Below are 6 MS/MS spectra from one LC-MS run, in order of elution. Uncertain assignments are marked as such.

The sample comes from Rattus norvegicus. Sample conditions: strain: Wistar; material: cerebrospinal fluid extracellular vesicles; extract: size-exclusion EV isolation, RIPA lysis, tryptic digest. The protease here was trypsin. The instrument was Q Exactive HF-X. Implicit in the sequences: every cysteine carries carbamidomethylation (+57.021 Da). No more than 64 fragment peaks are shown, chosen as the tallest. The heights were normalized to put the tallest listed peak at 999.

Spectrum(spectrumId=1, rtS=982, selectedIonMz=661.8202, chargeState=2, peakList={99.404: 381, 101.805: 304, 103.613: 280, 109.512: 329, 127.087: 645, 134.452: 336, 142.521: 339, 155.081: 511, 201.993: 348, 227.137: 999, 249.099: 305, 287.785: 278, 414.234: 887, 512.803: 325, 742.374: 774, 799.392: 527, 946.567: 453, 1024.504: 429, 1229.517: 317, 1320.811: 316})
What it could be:
1. GPSGPQGP[Oxidation]SGAP[Oxidation]GPK	35%
Fragment ions: 127.087 a2 | 155.081 b2 | 227.137 y2-NH3 | 414.234 y4 | 742.374 y8 | 799.392 y9 | 1024.504 y11

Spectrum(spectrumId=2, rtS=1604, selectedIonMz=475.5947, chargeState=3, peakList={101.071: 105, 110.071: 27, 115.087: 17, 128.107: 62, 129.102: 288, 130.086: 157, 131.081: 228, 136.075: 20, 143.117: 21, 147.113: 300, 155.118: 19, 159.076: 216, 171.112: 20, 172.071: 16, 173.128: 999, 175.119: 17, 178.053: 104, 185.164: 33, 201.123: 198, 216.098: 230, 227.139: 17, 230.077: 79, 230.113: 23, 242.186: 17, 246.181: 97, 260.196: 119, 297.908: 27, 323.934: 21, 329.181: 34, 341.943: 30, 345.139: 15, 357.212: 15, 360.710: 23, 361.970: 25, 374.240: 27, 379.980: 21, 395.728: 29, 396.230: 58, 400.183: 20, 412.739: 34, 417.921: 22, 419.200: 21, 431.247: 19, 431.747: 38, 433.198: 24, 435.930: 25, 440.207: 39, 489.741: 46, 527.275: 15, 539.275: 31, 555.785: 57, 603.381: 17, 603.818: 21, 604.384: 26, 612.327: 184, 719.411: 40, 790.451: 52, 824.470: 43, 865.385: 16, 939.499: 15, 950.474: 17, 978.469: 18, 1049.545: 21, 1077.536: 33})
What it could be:
1. TVLGNDGHREVVK picked at isotope +1	99%
Chemical formula: C60H102N20O20 | Intensity explained: 56% | Stretches of unproven order: T1-V2, G7-R9
Fragment ions: 110.071 immonium H | 129.102 y1-H2O | 130.086 y1-NH3 | 143.117 int. LG-CO | 147.113 y1 | 171.112 int. LG | 172.071 int. GN | 173.128 y3 2+ | 201.123 b2 | 230.077 int. ND | 246.181 y2 | 400.183 int. LGND | 412.739 y7 2+ | 527.275 y9 2+ | 555.785 y10 2+ | 603.818 y11-NH3 2+ | 612.327 y11 2+ | 824.470 y7 | 939.499 y8 | 950.474 b9

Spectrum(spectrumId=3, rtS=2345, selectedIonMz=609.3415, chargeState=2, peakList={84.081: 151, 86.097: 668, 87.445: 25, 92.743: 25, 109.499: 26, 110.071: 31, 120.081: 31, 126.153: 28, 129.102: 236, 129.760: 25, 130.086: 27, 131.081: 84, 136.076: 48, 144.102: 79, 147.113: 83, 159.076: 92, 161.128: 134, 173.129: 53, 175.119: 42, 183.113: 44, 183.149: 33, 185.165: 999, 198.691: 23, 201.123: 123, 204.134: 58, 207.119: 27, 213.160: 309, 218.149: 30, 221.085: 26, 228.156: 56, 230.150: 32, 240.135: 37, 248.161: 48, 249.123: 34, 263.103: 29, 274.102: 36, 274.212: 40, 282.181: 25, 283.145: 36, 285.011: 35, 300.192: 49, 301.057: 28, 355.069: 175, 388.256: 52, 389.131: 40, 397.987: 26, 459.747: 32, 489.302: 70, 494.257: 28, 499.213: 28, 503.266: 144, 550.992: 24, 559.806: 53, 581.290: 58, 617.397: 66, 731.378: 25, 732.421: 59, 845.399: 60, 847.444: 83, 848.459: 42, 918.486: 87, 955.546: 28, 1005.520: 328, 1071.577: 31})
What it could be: unknown

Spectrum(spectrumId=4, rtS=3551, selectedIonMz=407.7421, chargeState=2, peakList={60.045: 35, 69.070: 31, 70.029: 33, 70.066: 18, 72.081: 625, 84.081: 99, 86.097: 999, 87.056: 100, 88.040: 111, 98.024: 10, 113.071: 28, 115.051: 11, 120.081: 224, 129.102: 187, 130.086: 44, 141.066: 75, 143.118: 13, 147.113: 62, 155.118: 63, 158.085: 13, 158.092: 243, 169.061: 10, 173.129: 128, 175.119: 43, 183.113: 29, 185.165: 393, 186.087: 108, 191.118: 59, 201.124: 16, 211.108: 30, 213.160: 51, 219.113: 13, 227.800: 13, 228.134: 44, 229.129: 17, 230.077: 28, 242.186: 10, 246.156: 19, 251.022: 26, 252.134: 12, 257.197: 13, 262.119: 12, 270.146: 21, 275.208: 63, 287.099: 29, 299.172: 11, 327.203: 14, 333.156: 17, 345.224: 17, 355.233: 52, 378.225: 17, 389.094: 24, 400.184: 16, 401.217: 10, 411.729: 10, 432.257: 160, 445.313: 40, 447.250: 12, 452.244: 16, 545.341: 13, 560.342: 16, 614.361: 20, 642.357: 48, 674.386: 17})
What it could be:
1. SIS[Dehydrated]ISVAR	55%
2. S[Dehydrated]ISISVAR	35%
Positional isomers that this scan does not fully resolve.
Fragment ions, assuming the first: 60.045 a1 | 72.081 immonium V | 86.097 immonium L/I | 158.092 y1-NH3 | 173.129 a2 | 175.119 y1 | 183.113 b2-H2O | 201.124 b2 | 229.129 y2-NH3 | 246.156 y2 | 252.134 b3-H2O | 270.146 b3 | 299.172 y6-NH3 2+ | 345.224 y3 | 432.257 y4 | 545.341 y5 | 614.361 y6

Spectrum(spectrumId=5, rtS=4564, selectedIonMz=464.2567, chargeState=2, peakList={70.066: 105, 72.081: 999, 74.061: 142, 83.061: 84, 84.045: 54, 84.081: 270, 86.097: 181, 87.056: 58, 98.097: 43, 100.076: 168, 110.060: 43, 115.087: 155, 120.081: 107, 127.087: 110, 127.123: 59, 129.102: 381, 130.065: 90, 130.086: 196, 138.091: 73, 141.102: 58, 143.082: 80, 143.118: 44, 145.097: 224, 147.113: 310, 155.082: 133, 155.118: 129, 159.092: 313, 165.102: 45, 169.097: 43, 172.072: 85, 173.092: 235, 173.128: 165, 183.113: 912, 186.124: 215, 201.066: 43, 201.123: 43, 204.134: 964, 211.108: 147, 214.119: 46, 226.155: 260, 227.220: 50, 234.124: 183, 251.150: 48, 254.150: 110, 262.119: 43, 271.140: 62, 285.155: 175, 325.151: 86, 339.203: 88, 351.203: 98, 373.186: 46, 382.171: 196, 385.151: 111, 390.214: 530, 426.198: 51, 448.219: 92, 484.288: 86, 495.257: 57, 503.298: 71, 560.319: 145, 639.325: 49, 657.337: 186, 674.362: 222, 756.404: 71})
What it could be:
1. AT[Dehydrated]VNGLWGK	80%
Fragment ions: 72.081 immonium V | 84.081 immonium K-NH3 | 86.097 immonium L/I | 87.056 immonium N | 127.087 a2 | 129.102 y1-H2O | 130.086 y1-NH3 | 147.113 y1 | 155.082 b2 | 155.118 int. T[Dehydrated]V-CO | 159.092 immonium W | 165.102 int. T[Dehydrated]V-H2O | 172.072 int. NG | 183.113 int. T[Dehydrated]V | 186.124 y2-H2O | 204.134 y2 | 214.119 int. VN | 226.155 a3 | 254.150 b3 | 271.140 int. VNG | 285.155 int. NGL | 373.186 y3-NH3 | 390.214 y3 | 503.298 y4 | 560.319 y5 | 657.337 y6-NH3 | 674.362 y6 | 756.404 y7-NH3

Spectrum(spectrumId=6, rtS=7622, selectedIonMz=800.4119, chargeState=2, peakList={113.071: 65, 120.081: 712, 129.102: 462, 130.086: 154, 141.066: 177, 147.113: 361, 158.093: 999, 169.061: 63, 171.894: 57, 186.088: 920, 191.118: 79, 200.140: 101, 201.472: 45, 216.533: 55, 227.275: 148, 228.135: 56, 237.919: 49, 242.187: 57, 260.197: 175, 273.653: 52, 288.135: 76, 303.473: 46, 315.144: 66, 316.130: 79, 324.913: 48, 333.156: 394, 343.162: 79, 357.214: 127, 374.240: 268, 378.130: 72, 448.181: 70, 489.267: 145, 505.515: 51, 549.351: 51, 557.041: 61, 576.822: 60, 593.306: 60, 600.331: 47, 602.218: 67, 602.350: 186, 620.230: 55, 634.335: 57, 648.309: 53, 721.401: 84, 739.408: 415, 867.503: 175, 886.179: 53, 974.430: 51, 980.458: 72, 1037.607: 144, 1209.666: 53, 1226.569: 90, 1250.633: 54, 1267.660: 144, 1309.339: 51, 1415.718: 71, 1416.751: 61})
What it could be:
1. NAFDDGLKHLDNLK	99%
Chemical formula: C70H110N20O23 | Precursor error: +2.5 ppm | Intensity explained: 82% | Stretches of unproven order: N1-A2
Fragment ions: 120.081 immonium F | 129.102 y1-H2O | 130.086 y1-NH3 | 147.113 y1 | 158.093 a2 | 169.061 b2-NH3 | 186.088 b2 | 200.140 int. NL-CO | 228.135 int. NL | 242.187 y2-H2O | 260.197 y2 | 315.144 b3-H2O | 316.130 b3-NH3 | 333.156 b3 | 343.162 int. LDN | 357.214 y3-NH3 | 374.240 y3 | 378.130 int. FDD | 448.181 b4 | 489.267 y4 | 576.822 y10 2+ | 602.218 b6-H2O | 602.350 y5 | 620.230 b6 | 634.335 y11 2+ | 721.401 y6-H2O | 739.408 y6 | 867.503 y7 | 980.458 b9-H2O | 1037.607 y9 | 1226.569 b11 | 1250.633 y11-NH3 | 1267.660 y11